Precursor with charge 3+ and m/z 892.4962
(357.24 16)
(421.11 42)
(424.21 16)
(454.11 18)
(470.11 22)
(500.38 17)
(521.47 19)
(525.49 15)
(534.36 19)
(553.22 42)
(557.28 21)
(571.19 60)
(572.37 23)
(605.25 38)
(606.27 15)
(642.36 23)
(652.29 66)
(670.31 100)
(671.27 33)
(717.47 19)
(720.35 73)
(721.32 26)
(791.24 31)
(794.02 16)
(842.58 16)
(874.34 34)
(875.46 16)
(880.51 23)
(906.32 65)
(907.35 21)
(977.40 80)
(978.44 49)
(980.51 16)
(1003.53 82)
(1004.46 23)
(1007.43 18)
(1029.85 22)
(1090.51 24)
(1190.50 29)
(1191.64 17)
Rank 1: LGEVTAVPGRPIPVAQLADADALM(+15.99)VR (prob. 0.99)
Formula: C117H199N33O36S | Error: +7.2 ppm | Bond coverage: 12 of 25 | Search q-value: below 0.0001 | From protein: Erythronate-4-phosphate dehydrogenase (pdxB, P05459) | Position in protein: 19-44
Assigned peaks:
(357.24 16) none
(421.11 42) y3
(424.21 16) none
(454.11 18) none
(470.11 22) none
(500.38 17) none
(521.47 19) none
(525.49 15) none
(534.36 19) y4
(553.22 42) b6-H2O
(557.28 21) none
(571.19 60) b6
(572.37 23) b6 isotope
(605.25 38) y5
(606.27 15) y5 isotope
(642.36 23) none
(652.29 66) b7-H2O
(670.31 100) b7
(671.27 33) b7 isotope
(717.47 19) none
(720.35 73) y6
(721.32 26) y6 isotope
(791.24 31) y7
(794.02 16) none
(842.58 16) none
(874.34 34) none
(875.46 16) none
(880.51 23) none
(906.32 65) y8
(907.35 21) y8 isotope
(977.40 80) y9
(978.44 49) none
(980.51 16) b10
(1003.53 82) y19 2+
(1004.46 23) none
(1007.43 18) none
(1029.85 22) none
(1090.51 24) y10
(1190.50 29) b12
(1191.64 17) b12 isotope

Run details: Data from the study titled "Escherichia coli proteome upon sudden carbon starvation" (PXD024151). The biological source of the sample is Escherichia coli. Conditions of this sample: material: cells. Digestion enzyme: trypsin. Instrument and fragmentation method: LTQ Orbitrap Elite, CID. Low-resolution MS/MS; allow 0.5 m/z on fragment masses.